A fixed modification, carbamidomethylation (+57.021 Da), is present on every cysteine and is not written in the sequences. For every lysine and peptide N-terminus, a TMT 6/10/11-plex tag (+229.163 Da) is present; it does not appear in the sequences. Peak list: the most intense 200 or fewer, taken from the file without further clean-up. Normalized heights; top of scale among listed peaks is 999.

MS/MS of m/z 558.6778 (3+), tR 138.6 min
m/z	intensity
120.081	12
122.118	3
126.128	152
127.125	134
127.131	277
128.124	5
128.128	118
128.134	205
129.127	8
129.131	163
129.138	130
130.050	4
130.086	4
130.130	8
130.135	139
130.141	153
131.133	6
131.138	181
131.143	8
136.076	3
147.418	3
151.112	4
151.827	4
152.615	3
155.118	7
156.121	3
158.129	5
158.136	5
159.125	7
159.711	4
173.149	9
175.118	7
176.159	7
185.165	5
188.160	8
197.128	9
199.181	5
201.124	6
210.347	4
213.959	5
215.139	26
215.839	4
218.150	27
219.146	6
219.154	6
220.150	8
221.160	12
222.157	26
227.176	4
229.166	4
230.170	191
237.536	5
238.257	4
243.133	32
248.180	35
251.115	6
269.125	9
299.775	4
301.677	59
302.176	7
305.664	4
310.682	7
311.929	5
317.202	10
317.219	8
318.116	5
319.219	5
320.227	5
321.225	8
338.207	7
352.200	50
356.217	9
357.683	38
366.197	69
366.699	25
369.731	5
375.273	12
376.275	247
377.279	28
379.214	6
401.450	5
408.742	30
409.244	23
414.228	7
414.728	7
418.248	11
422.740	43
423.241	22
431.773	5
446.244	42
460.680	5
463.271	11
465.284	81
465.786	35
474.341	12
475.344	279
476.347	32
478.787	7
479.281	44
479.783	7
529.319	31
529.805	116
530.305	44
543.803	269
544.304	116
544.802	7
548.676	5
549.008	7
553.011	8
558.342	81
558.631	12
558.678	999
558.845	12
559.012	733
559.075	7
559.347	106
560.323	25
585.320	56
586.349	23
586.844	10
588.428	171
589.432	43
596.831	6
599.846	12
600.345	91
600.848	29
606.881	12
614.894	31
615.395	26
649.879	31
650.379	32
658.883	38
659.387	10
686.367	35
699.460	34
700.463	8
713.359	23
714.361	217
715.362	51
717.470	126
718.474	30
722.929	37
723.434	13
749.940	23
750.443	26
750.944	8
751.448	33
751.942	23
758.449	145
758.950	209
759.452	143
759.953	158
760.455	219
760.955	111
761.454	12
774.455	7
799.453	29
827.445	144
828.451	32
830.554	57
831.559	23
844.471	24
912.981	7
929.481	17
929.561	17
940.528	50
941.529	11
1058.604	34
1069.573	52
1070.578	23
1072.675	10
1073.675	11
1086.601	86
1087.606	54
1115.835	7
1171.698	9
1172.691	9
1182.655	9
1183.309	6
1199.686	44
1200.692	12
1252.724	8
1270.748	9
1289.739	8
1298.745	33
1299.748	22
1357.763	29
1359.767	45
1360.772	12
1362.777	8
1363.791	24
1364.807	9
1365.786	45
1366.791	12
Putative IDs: {"SERELLEIVK": "99%"}
Mods: only the fixed ones
Calculated mass: 1673.0129 Da
Intensity explained: 73%
Bond coverage: 9 of 9
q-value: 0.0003
Organism: Homo sapiens
Observed mass: 1673.012 Da
Order not fixed by the main ion series: none
Fragment annotation:
mz,ion
558.678,precursor^3
559.012,precursor^3 13C
475.344,y2
127.131,reporter
543.803,b7^2
376.275,y1
714.361,b4-NH3
128.134,reporter
230.170,tag ion
131.138,reporter
588.428,y3
129.131,reporter
130.141,reporter
126.128,reporter
827.445,b5-NH3
130.135,reporter
127.125,reporter
129.138,reporter
717.470,y4
128.128,reporter
544.304,b7^2 13C
559.347,precursor^3 13C2
600.345,b8^2
1086.601,b7
366.197,b4^2
301.677,b3^2
830.554,y5
585.320,b3-NH3
1087.606,b7 13C
1069.573,b7-NH3
715.362,b4-NH3 13C
940.528,b6-NH3
479.281,b6^2
1199.686,b8
422.740,b5^2
589.432,y3 13C
446.244,b2
357.683,b4-NH3^2
1058.604,a7
699.460,y4-H2O
1298.745,b9
243.133,internal EL
650.379,b9^2 13C
828.451,b5-NH3 13C
476.347,y2 13C
649.879,b9^2
614.894,y8^2
718.474,y4 13C
600.848,b8^2 13C
377.279,y1 13C
615.395,y8^2 13C
215.139,internal EL-CO
366.699,b4^2 13C
844.471,b5
1070.578,b7-NH3 13C
831.559,y5 13C
1299.748,b9 13C
423.241,b5^2 13C
1200.692,b8 13C
941.529,b6-NH3 13C
1073.675,y7 13C
418.248,a2
317.202,b1
1072.675,y7
356.217,internal ELL
1182.655,b8-NH3
1270.748,a9
131.143,reporter
129.127,reporter
700.463,y4-H2O 13C
130.130,reporter
302.176,b3^2 13C
479.783,b6^2 13C
338.207,internal ELL-H2O
544.802,b7^2 13C2
414.728,b5-NH3^2 13C
414.228,b5-NH3^2
131.133,reporter
128.124,reporter
199.181,internal LL-CO
227.176,internal LL

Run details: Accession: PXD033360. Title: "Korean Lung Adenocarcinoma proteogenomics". In terms of species, the sample is from Homo sapiens. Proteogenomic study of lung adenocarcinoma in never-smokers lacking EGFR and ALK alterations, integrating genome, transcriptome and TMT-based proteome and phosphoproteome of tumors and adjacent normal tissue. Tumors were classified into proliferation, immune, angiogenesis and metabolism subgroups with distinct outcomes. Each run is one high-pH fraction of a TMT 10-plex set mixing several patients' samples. The digestion used trypsin. Acquisition details: instrument Q Exactive, fragmentation HCD.